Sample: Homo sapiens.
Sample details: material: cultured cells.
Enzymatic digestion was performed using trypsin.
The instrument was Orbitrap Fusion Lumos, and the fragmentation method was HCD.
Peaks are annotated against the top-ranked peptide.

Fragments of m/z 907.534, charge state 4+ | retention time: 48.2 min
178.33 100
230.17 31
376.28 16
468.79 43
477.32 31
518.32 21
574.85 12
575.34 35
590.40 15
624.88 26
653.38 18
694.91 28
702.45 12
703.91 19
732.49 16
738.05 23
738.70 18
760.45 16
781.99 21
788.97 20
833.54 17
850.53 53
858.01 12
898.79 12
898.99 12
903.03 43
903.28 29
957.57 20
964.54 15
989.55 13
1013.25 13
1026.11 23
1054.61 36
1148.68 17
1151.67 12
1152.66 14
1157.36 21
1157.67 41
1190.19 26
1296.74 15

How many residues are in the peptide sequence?
Peptide length = 26 residues.

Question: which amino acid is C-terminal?
Lysine, written K.

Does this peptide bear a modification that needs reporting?
Yes, a TMT 6/10/11-plex tag on the N-terminus, a TMT 6/10/11-plex tag on K2, a TMT 6/10/11-plex tag on K17 and a TMT 6/10/11-plex tag on K26.

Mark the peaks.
{"230.17": "cleaved tag", "376.28": "y(1)", "468.79": "b(4)++", "477.32": "y(2)", "518.32": "b(5)++", "575.34": "b(6)++", "590.40": "y(3)", "624.88": "b(7)++", "653.38": "b(8)++", "694.91": "b(9)-H2O++", "702.45": "b(2)", "703.91": "b(9)++", "732.49": "y(5)", "760.45": "b(10)++", "781.99": "y(11)++", "788.97": "b(11)++", "833.54": "y(6)", "850.53": "y(12)++", "903.03": "prec-H2O++++", "903.28": "prec-NH3++++", "957.57": "y(14)++", "964.54": "b(14)++", "989.55": "b(22)+++", "1013.25": "b(23)+++", "1026.11": "y(15)++", "1054.61": "y(16)++", "1152.66": "y(18)-H2O++", "1190.19": "y(19)++", "1296.74": "y(21)++"}

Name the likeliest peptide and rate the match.
(tmt)-DK(tmt)PHVNVGTIGHVDHGK(tmt)TTLTAAITK(tmt)
Assignment confidence: 99%
Runners-up: none

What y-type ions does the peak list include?
y1, y2, y3, y5, y6, y11, y12, y14, y15, y16, y19 and y21.

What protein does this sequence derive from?
Elongation factor Tu, mitochondrial (TUFM, P49411), residues 57 to 82.